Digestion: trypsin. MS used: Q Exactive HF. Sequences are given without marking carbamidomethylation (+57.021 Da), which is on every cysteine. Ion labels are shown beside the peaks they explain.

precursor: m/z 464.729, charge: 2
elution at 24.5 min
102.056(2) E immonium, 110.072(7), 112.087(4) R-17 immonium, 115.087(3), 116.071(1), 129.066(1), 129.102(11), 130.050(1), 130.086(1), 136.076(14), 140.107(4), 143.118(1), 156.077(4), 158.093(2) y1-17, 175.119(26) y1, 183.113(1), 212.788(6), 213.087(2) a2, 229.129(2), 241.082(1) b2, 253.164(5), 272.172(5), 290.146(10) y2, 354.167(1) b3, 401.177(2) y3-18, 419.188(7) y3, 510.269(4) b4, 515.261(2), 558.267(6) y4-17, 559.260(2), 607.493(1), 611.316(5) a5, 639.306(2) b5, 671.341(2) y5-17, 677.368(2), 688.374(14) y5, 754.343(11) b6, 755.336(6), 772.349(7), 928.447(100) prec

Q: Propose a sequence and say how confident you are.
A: (pyro)-QELREDR (confident)

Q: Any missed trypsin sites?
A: 1: after R4.

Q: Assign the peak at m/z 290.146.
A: The signal at m/z 290.146 corresponds to y2, namely the last 2 residues (DR), charge 1+.